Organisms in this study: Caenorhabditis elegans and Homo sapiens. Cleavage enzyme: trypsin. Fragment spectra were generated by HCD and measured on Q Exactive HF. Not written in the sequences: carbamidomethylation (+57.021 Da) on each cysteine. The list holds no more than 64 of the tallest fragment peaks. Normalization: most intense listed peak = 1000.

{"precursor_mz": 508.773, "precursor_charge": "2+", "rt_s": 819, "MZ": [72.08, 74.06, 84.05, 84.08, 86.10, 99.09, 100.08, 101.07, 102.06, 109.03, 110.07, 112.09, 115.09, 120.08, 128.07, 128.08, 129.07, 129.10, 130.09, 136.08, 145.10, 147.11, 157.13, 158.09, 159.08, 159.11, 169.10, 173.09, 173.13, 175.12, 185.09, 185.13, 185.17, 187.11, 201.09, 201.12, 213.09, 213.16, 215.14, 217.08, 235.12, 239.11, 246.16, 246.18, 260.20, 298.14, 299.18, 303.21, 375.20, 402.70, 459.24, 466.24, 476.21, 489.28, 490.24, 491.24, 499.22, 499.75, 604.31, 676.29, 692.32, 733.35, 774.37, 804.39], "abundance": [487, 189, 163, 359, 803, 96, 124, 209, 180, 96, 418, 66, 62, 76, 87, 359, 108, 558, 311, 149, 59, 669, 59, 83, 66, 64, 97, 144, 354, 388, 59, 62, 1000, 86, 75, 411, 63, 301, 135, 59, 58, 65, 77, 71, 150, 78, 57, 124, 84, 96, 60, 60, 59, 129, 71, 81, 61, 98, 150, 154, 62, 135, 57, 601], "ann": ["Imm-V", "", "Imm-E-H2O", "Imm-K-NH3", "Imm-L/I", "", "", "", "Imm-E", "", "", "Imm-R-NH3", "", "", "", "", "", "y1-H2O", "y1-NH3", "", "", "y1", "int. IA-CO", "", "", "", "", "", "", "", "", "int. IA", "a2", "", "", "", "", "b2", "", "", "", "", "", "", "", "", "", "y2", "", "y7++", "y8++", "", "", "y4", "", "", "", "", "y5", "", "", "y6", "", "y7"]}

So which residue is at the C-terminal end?
K, that is, lysine.

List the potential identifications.
VIAEDADRK
Estimated probability: 99%
Runners-up: none

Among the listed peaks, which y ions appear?
y1, y2, y4, y5, y6, y7 and y8.

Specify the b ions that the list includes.
b2.

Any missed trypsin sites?
1, on the C-terminal side of R8.

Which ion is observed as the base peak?
mz=185.17; ion=a2; description=the first 2 residues (VI), charge 1+, minus CO